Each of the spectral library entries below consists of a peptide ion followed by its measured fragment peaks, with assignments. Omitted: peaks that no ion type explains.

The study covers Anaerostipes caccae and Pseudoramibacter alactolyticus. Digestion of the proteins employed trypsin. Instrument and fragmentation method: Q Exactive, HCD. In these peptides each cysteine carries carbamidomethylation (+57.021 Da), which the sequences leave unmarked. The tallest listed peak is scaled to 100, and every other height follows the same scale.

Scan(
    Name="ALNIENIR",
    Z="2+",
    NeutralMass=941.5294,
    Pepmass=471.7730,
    ms2=[(86.097, 100, "imm(L/I)"), (87.056, 17, "imm(N)"), (102.055, 4, "imm(E)"), (157.133, 82, "a2+"), (175.119, 15, "y1+"), (185.128, 31, "b2+"), (200.139, 19, "int LN-CO"), (228.134, 14, "int LN"), (288.203, 3, "y2+"), (299.170, 11, "b3+"), (357.174, 3, "int NIE"), (385.215, 4, "y3-NH3+"), (402.246, 14, "y3+"), (513.273, 4, "y4-H2O+"), (531.288, 39, "y4+"), (644.370, 24, "y5+"), (741.391, 13, "y6-NH3+"), (758.414, 64, "y6+")]
)
Confidence in the match: 0.99

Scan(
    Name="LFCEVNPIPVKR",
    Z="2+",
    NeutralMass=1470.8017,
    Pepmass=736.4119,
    ms2=[(120.081, 29, "imm(F)"), (133.044, 24, "imm(C(cam))"), (175.119, 20, "y1+"), (201.124, 11, "int EV-CO"), (229.119, 11, "int EV"), (233.164, 29, "a2+"), (261.160, 20, "b2+"), (290.080, 27, "int CE"), (389.147, 20, "int CEV"), (421.193, 22, "b3+"), (437.147, 9, "int FCE"), (499.335, 42, "y4+"), (550.230, 14, "b4+"), (606.331, 17, "y10++"), (709.472, 100, "y6+"), (806.478, 11, "y7-NH3+"), (823.515, 86, "y7+"), (922.586, 36, "y8+"), (1051.630, 25, "y9+"), (1211.651, 38, "y10+")]
)
Confidence in the match: 0.99

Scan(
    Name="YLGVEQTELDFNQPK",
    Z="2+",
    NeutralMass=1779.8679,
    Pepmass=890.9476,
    ms2=[(129.102, 42, "y1-H2O+"), (136.075, 55, "imm(Y)"), (157.097, 17, "int GV"), (226.118, 21, "int QP"), (244.168, 46, "y2+"), (249.159, 84, "a2+"), (258.110, 18, "int EQ"), (277.154, 49, "b2+"), (334.175, 100, "b3+"), (505.205, 25, "int DFNQ"), (748.370, 54, "y6+"), (990.500, 44, "y8+"), (1091.542, 76, "y9+"), (1219.614, 37, "y10+"), (1348.639, 93, "y11+"), (1504.720, 69, "y13+")]
)
Confidence in the match: 0.99